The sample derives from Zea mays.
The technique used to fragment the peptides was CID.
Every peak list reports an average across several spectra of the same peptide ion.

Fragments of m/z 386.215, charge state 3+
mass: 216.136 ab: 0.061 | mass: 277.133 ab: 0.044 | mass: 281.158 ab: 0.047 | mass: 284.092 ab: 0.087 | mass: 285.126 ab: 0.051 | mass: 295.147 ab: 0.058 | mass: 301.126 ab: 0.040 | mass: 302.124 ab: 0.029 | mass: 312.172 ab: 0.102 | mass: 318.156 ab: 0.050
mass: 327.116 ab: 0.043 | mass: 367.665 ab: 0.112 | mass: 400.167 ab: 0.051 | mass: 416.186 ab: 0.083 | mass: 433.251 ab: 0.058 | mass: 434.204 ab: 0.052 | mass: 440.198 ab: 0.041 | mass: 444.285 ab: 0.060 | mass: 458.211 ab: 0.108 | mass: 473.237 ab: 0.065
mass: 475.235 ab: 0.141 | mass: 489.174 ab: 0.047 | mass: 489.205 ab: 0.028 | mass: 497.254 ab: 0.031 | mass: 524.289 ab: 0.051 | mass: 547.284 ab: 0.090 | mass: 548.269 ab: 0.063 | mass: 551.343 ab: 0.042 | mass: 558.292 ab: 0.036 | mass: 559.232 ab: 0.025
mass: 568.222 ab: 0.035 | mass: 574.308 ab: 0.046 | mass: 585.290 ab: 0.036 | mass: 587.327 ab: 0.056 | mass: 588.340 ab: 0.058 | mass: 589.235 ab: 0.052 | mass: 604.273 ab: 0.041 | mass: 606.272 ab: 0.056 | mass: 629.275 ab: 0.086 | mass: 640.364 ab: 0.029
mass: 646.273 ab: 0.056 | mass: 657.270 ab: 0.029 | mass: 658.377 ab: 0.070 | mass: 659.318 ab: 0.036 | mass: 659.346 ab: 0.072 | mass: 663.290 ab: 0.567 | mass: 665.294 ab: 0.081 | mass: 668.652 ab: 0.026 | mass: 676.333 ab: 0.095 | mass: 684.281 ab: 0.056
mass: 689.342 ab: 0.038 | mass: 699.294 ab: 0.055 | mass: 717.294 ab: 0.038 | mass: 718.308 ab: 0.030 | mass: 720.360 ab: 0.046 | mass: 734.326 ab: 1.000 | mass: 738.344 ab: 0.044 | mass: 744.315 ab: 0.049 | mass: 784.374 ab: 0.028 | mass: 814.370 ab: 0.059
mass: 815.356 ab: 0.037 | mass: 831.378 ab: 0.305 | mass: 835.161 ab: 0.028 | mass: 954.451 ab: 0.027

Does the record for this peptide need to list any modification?
The answer is no.

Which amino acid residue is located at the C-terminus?
Arginine [R].

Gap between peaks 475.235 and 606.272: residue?
Peak-to-peak difference 131.037; matches methionine (M), residue mass 131.040.

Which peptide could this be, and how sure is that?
{"IVLPAGMYHR": "99%"}

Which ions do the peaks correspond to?
295.147 [y2-NH3], 301.126 [internal YH], 312.172 [y2], 367.665 [y6++], 416.186 [y7++], 458.211 [y3-NH3], 475.235 [y3], 489.174 [internal GMYH], 551.343 [b6], 589.235 [y4-NH3], 606.272 [y4], 646.273 [y5-NH3], 657.270 [internal PAGMYH], 663.290 [y5], 717.294 [y6-NH3], 718.308 [y6-NH3 13C], 734.326 [y6], 831.378 [y7]

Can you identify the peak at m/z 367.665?
m/z 367.665 is labelled y6++, which refers to the last 6 residues (AGMYHR), charge 2+.

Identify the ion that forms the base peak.
That peak, m/z 734.326, is y6: the last 6 residues (AGMYHR), charge 1+.